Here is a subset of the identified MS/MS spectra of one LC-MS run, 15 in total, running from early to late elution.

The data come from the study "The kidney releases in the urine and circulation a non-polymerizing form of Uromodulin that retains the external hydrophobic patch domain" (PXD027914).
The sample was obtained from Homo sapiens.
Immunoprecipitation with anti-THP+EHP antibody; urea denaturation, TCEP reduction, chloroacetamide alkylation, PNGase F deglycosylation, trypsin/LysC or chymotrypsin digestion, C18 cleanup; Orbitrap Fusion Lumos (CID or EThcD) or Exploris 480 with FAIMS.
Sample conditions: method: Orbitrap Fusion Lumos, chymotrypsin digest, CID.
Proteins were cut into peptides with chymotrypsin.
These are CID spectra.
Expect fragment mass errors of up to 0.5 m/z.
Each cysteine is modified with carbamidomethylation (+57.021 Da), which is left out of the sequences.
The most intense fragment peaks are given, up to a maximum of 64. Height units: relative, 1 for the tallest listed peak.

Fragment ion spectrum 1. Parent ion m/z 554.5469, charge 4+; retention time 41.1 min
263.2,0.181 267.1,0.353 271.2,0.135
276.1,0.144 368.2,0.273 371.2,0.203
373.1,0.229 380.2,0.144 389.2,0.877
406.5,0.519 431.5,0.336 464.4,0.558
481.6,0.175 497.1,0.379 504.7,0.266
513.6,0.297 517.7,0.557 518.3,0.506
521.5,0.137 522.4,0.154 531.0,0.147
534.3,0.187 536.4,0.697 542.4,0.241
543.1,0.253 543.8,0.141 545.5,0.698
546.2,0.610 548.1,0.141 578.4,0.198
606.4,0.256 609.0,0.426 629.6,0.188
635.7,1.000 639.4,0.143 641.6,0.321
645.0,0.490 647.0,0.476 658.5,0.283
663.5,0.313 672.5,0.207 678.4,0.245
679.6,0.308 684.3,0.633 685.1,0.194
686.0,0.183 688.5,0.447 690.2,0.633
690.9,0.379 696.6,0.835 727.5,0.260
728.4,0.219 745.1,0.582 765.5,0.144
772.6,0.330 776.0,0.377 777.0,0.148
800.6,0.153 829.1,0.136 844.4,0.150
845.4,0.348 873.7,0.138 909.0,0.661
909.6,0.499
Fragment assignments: 672.5 [y5+], 647.0 [y11++], 745.1 [y13++ +PV], 497.1 [y13+++], 873.7 [y15++ +QE], 909.0 [y16++ +A], 658.5 [y18+++ +GV], 727.5 [b7+], 531.0 [b10++ +PVH], 645.0 [b12++ +LD], 688.5 [b13++ +S], 772.6 [b15++ +PA], 829.1 [b16++ +I], 641.6 [b18+++ +KH], 684.3 [b19+++ +Q], 276.1 [y2-H2O+], 542.4 [y4-NH3+], 578.4 [y10++ or b11-H2O++], 696.6 [y12++ or y19+++]
Interpretation: KNGVAQEPVHLDSPAIKHQF, 99%
PTMs: none; Molecular formula: C99H155N29O29; From protein: Alpha-1B-glycoprotein (A1BG, P04217)

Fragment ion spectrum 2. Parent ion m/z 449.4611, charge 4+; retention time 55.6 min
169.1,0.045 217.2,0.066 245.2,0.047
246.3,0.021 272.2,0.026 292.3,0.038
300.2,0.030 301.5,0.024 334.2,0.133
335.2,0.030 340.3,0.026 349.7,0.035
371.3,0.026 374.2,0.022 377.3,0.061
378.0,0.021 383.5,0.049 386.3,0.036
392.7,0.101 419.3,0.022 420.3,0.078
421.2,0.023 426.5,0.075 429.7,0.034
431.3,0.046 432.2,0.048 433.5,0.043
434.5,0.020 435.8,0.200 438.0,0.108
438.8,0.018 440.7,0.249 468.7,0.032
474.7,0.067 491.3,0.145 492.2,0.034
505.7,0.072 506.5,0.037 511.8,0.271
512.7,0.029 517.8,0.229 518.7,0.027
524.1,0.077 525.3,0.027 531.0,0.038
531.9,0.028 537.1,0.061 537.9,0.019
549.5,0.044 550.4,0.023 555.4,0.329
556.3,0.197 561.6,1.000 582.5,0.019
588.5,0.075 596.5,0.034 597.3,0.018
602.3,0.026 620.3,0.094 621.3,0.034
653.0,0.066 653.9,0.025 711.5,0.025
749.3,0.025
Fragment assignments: 420.3 [y3+ +KSW], 491.3 [y4+ +A], 620.3 [y5+ +E], 749.3 [y6+ +E], 517.8 [y12+++], 561.6 [y13+++ +M], 245.2 [b2+ +IM], 374.2 [b3+ +E], 392.7 [b9+++], 435.8 [b10+++ +E], 602.3 [y5-H2O+], 555.4 [y13-H2O+++], 217.2 [a2+], 421.2 [y3+ M+1], 492.2 [y4+ M+1], 621.3 [y5+ M+1]
Interpretation: IMEMKHEFEEAKSW, 99%
PTMs: none; Molecular formula: C80H119N19O24S2; From protein: Mannosyl-oligosaccharide 1,2-alpha-mannosidase IA (MAN1A1, P33908)

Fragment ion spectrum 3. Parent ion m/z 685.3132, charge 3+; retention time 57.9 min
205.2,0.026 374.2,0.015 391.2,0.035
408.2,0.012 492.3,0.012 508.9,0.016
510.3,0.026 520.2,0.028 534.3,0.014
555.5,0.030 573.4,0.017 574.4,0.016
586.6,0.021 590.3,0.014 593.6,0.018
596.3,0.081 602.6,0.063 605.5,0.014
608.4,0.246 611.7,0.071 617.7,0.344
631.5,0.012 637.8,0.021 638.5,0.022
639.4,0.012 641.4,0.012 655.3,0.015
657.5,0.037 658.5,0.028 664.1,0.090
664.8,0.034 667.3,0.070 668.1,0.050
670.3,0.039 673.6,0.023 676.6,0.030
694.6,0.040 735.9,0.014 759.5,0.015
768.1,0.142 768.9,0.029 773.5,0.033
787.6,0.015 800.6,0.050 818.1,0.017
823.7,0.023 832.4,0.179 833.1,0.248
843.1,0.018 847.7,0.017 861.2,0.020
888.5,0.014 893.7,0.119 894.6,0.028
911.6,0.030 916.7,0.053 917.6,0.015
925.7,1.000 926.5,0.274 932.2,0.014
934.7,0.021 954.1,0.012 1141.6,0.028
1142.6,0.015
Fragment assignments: 205.2 [y1+ +W], 391.2 [y2+ +W], 520.2 [y3+ +E], 667.3 [y4+ +M(+15.99)], 637.8 [b10++], 694.6 [b11++ +L], 768.1 [b12++ +M(+15.99)], 925.7 [b14++ +EW], 617.7 [b14+++], 832.4 [b13++ or y12-H2O++]
Interpretation: SERKEEEKEELM(+15.99)EWW, 99%
PTMs: oxidation on M12; Molecular formula: C89H132N22O32S; From protein: Carboxypeptidase E (CPE, P16870)

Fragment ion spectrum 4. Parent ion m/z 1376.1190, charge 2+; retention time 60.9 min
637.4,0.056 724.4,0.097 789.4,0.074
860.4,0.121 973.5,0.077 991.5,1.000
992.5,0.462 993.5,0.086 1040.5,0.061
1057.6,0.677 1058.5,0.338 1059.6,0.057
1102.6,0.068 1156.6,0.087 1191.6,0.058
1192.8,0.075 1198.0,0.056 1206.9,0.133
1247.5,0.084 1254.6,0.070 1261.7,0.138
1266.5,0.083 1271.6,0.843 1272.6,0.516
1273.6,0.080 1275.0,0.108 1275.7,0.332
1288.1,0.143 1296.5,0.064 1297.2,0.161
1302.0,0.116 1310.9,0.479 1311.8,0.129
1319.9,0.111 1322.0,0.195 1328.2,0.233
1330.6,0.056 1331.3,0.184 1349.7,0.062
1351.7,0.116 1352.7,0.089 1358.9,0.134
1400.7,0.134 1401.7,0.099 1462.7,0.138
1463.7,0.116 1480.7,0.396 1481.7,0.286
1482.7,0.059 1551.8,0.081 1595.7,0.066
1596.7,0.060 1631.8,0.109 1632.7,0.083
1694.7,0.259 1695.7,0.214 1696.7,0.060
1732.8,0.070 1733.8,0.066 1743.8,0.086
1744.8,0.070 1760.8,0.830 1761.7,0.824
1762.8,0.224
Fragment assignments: 637.4 [y5+], 724.4 [y6+ +S], 991.5 [y9+ +PGL], 1191.6 [y11+ +AE], 1351.7 [y12+ +C], 1480.7 [y13+ +E], 1595.7 [y14+ +D], 1694.7 [y15+ +V], 1057.6 [b10+], 1156.6 [b11+ +V], 1271.6 [b12+ +D], 1400.7 [b13+ +E], 1631.8 [b15+ +CA], 1760.8 [b16+ +E], 1310.9 [b24++], 973.5 [y9-H2O+], 1102.6 [y10-H2O+], 1462.7 [y13-H2O+], 789.4 [y14-H2O++], 1040.5 [b10-NH3+], 1254.6 [b12-NH3+], 1743.8 [b16-NH3+], 1732.8 [a16+], 992.5 [y9+ M+1], 1058.5 [b10+ M+1], 1272.6 [b12+ M+1], 1352.7 [y12+ M+1], 1401.7 [b13+ M+1], 1463.7 [y13-H2O+ M+1], 1481.7 [y13+ M+1], 1596.7 [y14+ M+1], 1632.7 [b15+ M+1], 1695.7 [y15+ M+1], 1744.8 [b16-NH3+ M+1], 1761.7 [b16+ M+1]
Interpretation: RLSPGLGCTDVDECAEPGLSHCHAL, 99%
PTMs: only the fixed ones; Molecular formula: C112H179N35O40S3; From protein: Uromodulin (UMOD, P07911)

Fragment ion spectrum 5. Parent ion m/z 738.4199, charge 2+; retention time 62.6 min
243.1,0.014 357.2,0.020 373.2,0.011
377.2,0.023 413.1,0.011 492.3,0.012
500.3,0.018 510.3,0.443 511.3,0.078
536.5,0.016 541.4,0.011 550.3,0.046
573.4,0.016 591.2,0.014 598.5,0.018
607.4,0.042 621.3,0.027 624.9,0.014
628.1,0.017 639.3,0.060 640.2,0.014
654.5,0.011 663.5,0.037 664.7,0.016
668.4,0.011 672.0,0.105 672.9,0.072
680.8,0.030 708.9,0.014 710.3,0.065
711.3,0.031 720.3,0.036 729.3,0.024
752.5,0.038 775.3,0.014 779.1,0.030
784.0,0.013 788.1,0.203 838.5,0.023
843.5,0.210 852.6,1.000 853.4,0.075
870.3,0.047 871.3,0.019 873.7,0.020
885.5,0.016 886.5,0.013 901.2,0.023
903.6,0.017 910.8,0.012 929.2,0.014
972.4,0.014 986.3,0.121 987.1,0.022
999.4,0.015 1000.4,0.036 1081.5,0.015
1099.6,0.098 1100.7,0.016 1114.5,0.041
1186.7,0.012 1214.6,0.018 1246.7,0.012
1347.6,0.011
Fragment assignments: 377.2 [y4+], 510.3 [y10++], 986.3 [b9+], 1099.6 [b10+ +I], 550.3 [b10++], 1114.5 [y11-NH3+], 1100.7 [b10+ M+1]
Interpretation: TKDIDKAITISSAL, 99%
PTMs: none; Molecular formula: C64H114N16O23; From protein: Aldehyde dehydrogenase 1A1 (ALDH1A1, P00352)

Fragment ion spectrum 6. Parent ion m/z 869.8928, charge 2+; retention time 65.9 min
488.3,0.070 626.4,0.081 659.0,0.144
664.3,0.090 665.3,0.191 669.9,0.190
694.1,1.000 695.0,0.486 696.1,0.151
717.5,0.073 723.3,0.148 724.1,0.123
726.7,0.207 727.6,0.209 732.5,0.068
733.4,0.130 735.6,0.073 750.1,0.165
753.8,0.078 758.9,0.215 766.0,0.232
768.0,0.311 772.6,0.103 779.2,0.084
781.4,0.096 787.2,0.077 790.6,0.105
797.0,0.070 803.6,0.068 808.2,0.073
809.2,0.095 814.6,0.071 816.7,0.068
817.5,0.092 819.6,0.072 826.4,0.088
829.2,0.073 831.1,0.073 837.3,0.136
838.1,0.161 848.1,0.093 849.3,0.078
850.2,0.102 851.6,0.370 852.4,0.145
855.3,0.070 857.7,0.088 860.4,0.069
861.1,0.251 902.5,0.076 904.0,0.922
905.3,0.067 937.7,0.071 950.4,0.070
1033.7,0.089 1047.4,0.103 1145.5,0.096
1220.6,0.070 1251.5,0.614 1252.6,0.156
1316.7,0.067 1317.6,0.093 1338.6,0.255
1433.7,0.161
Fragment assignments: 837.3 [y7+], 950.4 [y8+ +I], 1251.5 [y11+ +PGM(+15.99)], 626.4 [y11++], 1338.6 [y12+ +S], 669.9 [y12++], 488.3 [b5+], 902.5 [b9+], 1145.5 [b11+ +KD], 1433.7 [b14+ +CGA], 768.0 [b15++ +T], 861.1 [p-H2O++], 1252.6 [y11+ M+1]
Interpretation: TGEISPGM(+15.99)IKDCGATW, 98%
PTMs: oxidation on M8; Molecular formula: C73H115N19O26S2; From protein: Triosephosphate isomerase (TPI1, P60174)

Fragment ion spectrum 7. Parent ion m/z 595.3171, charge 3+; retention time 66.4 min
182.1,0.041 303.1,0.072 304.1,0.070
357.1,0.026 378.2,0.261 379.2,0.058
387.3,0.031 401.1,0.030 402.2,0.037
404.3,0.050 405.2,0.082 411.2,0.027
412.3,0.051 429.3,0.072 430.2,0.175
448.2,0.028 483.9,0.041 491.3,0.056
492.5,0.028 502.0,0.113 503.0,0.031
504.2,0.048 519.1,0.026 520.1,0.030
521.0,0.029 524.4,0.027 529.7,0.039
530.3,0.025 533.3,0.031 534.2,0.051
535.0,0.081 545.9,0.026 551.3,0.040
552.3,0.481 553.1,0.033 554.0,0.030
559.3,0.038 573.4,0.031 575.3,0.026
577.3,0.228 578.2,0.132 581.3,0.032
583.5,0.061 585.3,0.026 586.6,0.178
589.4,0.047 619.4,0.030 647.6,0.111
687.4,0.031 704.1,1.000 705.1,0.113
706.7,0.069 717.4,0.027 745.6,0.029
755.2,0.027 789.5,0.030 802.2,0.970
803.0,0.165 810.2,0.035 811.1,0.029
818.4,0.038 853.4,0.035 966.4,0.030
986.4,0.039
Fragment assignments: 182.1 [y1+ +Y], 378.2 [y3+ +PV], 491.3 [y4+ +I], 619.4 [y6+ +AG], 818.4 [y8+ +AK], 853.4 [b9+], 966.4 [b10+ +I], 647.6 [b14++], 704.1 [b15++ +I], 802.2 [b17++ +PV], 535.0 [b17+++], 551.3 [b5-H2O+], 552.3 [b5-NH3+], 502.0 [y10++ or b16+++], 379.2 [y3+ M+1], 553.1 [b5-NH3+ M+1]
Interpretation: STQDHAAAAIAKAGIPVY, 90%
PTMs: none; Molecular formula: C79H126N22O25; From protein: Adenosylhomocysteinase (AHCY, P23526)

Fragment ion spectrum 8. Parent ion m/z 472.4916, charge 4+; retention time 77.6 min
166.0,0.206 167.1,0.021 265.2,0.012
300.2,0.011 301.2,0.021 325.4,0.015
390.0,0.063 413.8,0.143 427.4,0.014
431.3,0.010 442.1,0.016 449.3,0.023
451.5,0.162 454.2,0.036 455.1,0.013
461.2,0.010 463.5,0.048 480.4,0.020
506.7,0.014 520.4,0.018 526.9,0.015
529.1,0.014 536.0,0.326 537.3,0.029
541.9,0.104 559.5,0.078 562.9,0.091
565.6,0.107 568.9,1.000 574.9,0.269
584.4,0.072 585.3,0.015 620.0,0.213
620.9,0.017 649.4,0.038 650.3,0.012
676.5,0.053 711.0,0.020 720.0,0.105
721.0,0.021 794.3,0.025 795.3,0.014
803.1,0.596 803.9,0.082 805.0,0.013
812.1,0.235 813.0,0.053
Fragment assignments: 166.0 [y1+ +F], 449.3 [y4+ +PSV], 536.0 [y5+ +S], 649.4 [y6+ +L], 584.4 [b9++], 620.0 [b10++ +A], 413.8 [b10+++], 676.5 [b11++ +L], 451.5 [b11+++], 720.0 [b12++ +S], 812.1 [b14++ +PS], 541.9 [b14+++], 574.9 [b15+++ +V], 711.0 [b12-H2O++], 803.1 [b14-H2O++ or y14-NH3++], 650.3 [y6+ M+1]
Interpretation: KHRLEDMEQALSPSVF, 99%
PTMs: none; Molecular formula: C82H131N23O26S; From protein: Plasma protease C1 inhibitor (SERPING1, P05155)

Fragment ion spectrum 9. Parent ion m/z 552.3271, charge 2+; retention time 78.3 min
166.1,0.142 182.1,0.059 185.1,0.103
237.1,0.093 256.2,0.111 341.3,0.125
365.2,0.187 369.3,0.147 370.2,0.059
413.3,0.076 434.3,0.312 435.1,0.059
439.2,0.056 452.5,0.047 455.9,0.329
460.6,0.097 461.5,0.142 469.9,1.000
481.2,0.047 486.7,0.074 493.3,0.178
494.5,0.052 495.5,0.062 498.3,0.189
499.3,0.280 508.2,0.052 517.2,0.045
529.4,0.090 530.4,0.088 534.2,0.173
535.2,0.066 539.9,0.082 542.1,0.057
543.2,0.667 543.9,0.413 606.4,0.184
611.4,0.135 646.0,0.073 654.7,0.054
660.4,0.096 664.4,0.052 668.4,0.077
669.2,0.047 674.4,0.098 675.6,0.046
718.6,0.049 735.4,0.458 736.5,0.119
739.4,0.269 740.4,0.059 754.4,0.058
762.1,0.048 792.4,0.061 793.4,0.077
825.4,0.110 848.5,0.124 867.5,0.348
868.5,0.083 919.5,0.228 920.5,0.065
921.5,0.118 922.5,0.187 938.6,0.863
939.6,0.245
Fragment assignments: 166.1 [y1+ +F], 237.1 [y2+ +A], 365.2 [y3+ +K], 493.3 [y4+ +Q], 606.4 [y5+ +I], 735.4 [y6+ +E], 848.5 [y7+ +I], 919.5 [y8+ +A], 185.1 [b2+ +LA], 256.2 [b3+ +A], 369.3 [b4+ +I], 498.3 [b5+ +E], 611.4 [b6+ +I], 739.4 [b7+ +Q], 867.5 [b8+ +K], 434.3 [b8++], 938.6 [b9+ +A], 469.9 [b9++], 921.5 [b9-NH3+], 341.3 [a4+], 543.2 [p-H2O++], 494.5 [y4+ M+1], 736.5 [y6+ M+1], 740.4 [b7+ M+1], 868.5 [b8+ M+1], 939.6 [b9+ M+1]
Interpretation: LAAIEIQKAF, 99%
PTMs: none; Molecular formula: C52H86N12O14; From protein: Biotinidase (BTD, P43251)

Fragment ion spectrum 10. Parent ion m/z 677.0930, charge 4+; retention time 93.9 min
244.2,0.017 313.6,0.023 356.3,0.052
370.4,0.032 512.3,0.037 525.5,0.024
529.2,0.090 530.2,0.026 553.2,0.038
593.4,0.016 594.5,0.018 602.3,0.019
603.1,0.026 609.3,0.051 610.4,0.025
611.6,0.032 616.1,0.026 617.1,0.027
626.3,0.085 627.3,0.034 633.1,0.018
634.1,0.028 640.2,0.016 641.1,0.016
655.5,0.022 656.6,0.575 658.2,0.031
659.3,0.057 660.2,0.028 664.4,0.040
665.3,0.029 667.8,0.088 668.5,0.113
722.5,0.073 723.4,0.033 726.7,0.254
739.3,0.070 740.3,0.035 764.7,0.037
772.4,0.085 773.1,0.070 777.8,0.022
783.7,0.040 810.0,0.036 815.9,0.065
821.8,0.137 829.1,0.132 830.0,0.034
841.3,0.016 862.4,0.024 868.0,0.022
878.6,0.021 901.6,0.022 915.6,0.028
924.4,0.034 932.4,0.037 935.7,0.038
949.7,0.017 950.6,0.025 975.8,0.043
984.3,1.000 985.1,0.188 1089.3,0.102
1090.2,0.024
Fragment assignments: 772.4 [y12++], 829.1 [y13++ +I], 878.6 [y14++ +V], 935.7 [y15++ +N], 984.3 [y16++ +P], 656.6 [y16+++], 1089.3 [y18++ +PL], 726.7 [y18+++], 821.8 [y21+++ +NGN], 244.2 [b2+ +DQ], 529.2 [b5+ +NGN], 626.3 [b6+ +P], 739.3 [b7+ +L], 950.6 [b9+ +PN], 932.4 [b9-H2O+], 530.2 [b5+ M+1], 627.3 [b6+ M+1], 740.3 [b7+ M+1]
Interpretation: DQNGNPLPNVIVEVQDRKHICPY, 99%
PTMs: only the fixed ones; Molecular formula: C117H185N35O37S; From protein: Carboxypeptidase M (CPM, P14384)

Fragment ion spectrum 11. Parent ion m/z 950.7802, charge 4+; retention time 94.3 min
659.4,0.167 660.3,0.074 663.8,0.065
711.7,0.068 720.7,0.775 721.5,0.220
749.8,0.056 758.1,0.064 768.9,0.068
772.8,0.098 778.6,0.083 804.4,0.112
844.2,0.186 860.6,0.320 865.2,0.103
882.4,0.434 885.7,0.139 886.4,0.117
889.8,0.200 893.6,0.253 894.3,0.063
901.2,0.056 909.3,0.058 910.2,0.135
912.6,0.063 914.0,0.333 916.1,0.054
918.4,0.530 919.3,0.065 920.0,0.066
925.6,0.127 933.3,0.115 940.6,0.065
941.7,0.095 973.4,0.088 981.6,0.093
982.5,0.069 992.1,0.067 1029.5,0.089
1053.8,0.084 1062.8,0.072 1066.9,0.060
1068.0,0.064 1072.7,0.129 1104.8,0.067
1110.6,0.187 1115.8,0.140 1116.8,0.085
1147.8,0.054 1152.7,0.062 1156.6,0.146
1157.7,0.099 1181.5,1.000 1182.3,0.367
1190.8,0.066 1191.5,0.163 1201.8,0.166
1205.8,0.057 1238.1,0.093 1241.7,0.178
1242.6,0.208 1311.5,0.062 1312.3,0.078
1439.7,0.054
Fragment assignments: 1156.6 [y10+], 992.1 [y18++], 1181.5 [y22++], 1311.5 [y24++ +FI], 1115.8 [y31+++], 981.6 [b10+], 1439.7 [b14+], 720.7 [b14++], 804.4 [b16++ +PA], 973.4 [b19++ +PIQ], 882.4 [b26+++], 1029.5 [b30+++], 1110.6 [b32+++ +QD], 982.5 [b10+ M+1], 1157.7 [y10+ M+1]
Interpretation: AKANAGKPKDPTFIPAPIQAKTSPVDEKALQDQLVL, 99%
PTMs: none; Molecular formula: C171H283N45O52; From protein: Angiotensinogen (AGT, P01019)

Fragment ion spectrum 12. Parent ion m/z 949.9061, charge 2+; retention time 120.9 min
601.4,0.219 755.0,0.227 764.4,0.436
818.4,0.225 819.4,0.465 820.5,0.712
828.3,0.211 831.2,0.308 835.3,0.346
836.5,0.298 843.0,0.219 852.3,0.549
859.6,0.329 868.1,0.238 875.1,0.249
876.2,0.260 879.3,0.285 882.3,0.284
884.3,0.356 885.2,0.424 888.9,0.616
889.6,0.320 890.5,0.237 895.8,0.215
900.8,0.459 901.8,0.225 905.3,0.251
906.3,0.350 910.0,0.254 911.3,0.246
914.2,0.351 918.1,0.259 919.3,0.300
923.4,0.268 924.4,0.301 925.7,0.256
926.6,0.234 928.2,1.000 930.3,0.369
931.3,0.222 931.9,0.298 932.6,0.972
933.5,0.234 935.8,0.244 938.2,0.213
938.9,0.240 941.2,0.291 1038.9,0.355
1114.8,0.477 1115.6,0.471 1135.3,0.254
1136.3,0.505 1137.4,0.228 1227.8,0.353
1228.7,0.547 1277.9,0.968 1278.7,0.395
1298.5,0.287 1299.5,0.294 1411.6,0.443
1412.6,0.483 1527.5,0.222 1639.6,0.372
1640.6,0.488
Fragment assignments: 601.4 [y5+], 764.4 [y6+ +Y], 1135.3 [b11+], 1298.5 [b12+ +Y], 1411.6 [b13+ +I], 1639.6 [b15+ +DI], 818.4 [y7-NH3+ or b8-NH3+], 835.3 [b8+ or y7+], 941.2 [p-H2O++], 1299.5 [b12+ M+1], 1412.6 [b13+ M+1]
Interpretation: NGDTGECTDNAYIDIQL, 90%
PTMs: only the fixed ones; Molecular formula: C77H119N21O33S; From protein: Kininogen-1 (KNG1, P01042)

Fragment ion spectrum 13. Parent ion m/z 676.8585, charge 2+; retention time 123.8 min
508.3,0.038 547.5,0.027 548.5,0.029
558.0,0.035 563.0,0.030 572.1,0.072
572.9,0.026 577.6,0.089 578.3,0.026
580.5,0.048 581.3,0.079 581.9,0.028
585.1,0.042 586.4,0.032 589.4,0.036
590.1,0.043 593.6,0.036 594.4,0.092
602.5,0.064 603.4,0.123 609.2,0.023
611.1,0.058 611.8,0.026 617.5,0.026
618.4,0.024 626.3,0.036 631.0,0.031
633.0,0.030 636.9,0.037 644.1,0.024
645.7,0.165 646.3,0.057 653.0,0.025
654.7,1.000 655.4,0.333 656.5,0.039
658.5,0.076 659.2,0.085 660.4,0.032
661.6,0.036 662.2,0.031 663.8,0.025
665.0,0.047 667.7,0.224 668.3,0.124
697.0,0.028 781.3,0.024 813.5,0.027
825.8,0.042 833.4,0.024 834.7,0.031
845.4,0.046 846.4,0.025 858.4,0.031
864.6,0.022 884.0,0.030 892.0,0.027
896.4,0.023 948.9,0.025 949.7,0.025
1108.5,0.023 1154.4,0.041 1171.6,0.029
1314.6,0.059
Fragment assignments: 572.1 [y5+], 845.4 [y8+ +TTA], 508.3 [b5+], 781.3 [b8+ +TTA], 896.4 [b9+ +D], 1171.6 [b12+ +AGF], 1108.5 [y11-H2O+], 667.7 [p-H2O++], 846.4 [y8+ M+1]
Interpretation: LIPAITTADAGFY, 90%
PTMs: none; Molecular formula: C64H97N13O19; From protein: Basement membrane-specific heparan sulfate proteoglycan core protein (HSPG2, P98160)

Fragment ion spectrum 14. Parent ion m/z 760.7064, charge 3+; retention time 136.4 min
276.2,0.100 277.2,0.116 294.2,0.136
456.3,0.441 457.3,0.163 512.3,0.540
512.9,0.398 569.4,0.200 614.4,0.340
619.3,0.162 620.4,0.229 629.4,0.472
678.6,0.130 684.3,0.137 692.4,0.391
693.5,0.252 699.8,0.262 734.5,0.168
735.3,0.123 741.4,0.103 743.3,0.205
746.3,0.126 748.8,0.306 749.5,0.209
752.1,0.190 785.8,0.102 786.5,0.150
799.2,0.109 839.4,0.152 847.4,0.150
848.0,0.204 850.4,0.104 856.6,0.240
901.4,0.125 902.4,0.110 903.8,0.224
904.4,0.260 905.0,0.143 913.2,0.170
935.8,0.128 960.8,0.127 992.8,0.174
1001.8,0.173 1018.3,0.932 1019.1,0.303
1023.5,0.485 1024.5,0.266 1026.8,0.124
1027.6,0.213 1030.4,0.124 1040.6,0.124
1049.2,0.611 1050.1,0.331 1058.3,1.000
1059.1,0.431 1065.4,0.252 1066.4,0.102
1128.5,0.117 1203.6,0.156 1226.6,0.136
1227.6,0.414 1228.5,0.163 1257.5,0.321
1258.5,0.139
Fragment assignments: 692.4 [y6+], 839.4 [y7+ +F], 1023.5 [y9+ +PS], 512.3 [y9++], 734.5 [y13++], 799.2 [y14++ +E], 856.6 [y15++ +D], 913.2 [y16++ +L], 456.3 [b4+], 569.4 [b5+ +L], 684.3 [b6+ +D], 1257.5 [b11+], 629.4 [b11++], 1001.8 [b18++], 1058.3 [b19++ +L], 1049.2 [b19-H2O++], 457.3 [b4+ M+1], 1024.5 [y9+ M+1], 1258.5 [b11+ M+1]
Interpretation: NIDILDENDNTPSFPKSTLF, 99%
PTMs: none; Molecular formula: C101H154N24O36; From protein: Protocadherin Fat 4 (FAT4, Q6V0I7)

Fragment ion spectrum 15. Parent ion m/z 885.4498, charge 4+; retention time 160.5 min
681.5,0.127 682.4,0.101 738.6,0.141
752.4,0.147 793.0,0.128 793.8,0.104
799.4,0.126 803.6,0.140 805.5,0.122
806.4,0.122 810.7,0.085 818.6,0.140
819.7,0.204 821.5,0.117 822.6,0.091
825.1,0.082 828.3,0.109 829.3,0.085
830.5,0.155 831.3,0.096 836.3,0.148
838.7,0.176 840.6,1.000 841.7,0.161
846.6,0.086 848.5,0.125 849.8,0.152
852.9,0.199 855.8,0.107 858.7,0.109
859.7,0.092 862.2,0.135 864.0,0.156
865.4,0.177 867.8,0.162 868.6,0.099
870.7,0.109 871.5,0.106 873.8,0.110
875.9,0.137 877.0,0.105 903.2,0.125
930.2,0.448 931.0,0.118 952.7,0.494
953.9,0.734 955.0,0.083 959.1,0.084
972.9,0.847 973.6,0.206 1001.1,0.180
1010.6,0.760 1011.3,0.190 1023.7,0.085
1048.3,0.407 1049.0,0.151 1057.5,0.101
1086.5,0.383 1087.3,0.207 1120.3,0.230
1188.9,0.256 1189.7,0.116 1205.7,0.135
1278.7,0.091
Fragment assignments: 752.4 [y7+], 838.7 [b16++], 903.2 [b17++ +E], 952.7 [b18++ +V], 1001.1 [b19++ +P], 930.2 [b26+++], 953.9 [b27+++ +A], 972.9 [b28+++ +G], 1010.6 [b29+++ +I], 1048.3 [b30+++ +L], 1086.5 [b21++ or b31+++]
Interpretation: AVHQEGNKNVGLDIEAEVPAVKDMLEAGILDTY, 90%
PTMs: none; Molecular formula: C154H248N40O53S; From protein: T-complex protein 1 subunit theta (CCT8, P50990)